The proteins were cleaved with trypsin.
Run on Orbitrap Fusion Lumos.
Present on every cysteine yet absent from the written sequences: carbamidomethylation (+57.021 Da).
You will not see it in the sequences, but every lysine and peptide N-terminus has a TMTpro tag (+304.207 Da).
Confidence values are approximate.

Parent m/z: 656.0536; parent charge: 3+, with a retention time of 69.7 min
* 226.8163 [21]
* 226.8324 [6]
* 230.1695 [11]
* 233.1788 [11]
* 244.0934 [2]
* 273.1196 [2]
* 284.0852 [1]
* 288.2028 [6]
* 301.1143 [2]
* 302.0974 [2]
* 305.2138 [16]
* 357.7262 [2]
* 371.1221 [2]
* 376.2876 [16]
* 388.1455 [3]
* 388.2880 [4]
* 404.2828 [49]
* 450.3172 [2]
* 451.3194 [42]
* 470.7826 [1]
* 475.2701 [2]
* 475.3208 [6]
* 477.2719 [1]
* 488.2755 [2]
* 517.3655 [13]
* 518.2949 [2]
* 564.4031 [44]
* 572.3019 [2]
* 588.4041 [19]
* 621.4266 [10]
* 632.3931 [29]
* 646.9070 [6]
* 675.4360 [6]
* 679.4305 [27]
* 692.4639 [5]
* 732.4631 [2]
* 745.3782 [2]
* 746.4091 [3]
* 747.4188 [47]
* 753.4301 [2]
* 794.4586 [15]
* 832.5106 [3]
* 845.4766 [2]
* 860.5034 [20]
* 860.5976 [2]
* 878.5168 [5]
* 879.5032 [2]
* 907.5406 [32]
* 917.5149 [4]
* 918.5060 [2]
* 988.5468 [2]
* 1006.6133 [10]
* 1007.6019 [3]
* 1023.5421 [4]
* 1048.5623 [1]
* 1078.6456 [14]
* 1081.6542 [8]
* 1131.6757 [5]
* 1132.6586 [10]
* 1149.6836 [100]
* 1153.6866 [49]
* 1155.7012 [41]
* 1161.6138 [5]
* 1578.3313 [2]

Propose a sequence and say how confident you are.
{"VAISGQDADLAGIK": "secure, 99%"}

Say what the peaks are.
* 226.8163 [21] [?]
* 226.8324 [6] [?]
* 230.1695 [11] [?]
* 233.1788 [11] [?]
* 244.0934 [2] [?]
* 273.1196 [2] [internal-SGQ]
* 284.0852 [1] [?]
* 288.2028 [6] [?]
* 301.1143 [2] [internal-GQD]
* 302.0974 [2] [internal-DAD]
* 305.2138 [16] [cleaved tag]
* 357.7262 [2] [?]
* 371.1221 [2] [?]
* 376.2876 [16] [a1]
* 388.1455 [3] [internal-SGQD]
* 388.2880 [4] [?]
* 404.2828 [49] [b1]
* 450.3172 [2] [?]
* 451.3194 [42] [y1]
* 470.7826 [1] [?]
* 475.2701 [2] [?]
* 475.3208 [6] [b2]
* 477.2719 [1] [?]
* 488.2755 [2] [?]
* 517.3655 [13] [?]
* 518.2949 [2] [?]
* 564.4031 [44] [y2]
* 572.3019 [2] [?]
* 588.4041 [19] [b3]
* 621.4266 [10] [y3]
* 632.3931 [29] [?]
* 646.9070 [6] [?]
* 675.4360 [6] [b4]
* 679.4305 [27] [?]
* 692.4639 [5] [y4]
* 732.4631 [2] [b5]
* 745.3782 [2] [?]
* 746.4091 [3] [?]
* 747.4188 [47] [?]
* 753.4301 [2] [?]
* 794.4586 [15] [?]
* 832.5106 [3] [?]
* 845.4766 [2] [?]
* 860.5034 [20] [?]
* 860.5976 [2] [?]
* 878.5168 [5] [?]
* 879.5032 [2] [?]
* 907.5406 [32] [?]
* 917.5149 [4] [?]
* 918.5060 [2] [?]
* 988.5468 [2] [?]
* 1006.6133 [10] [?]
* 1007.6019 [3] [?]
* 1023.5421 [4] [?]
* 1048.5623 [1] [?]
* 1078.6456 [14] [?]
* 1081.6542 [8] [?]
* 1131.6757 [5] [?]
* 1132.6586 [10] [?]
* 1149.6836 [100] [?]
* 1153.6866 [49] [?]
* 1155.7012 [41] [?]
* 1161.6138 [5] [b9]
* 1578.3313 [2] [?]

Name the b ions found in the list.
b1, b2, b3, b4, b5 and b9.

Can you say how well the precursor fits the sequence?
The calculated m/z comes out at 656.0537, for an error of -0.1 ppm.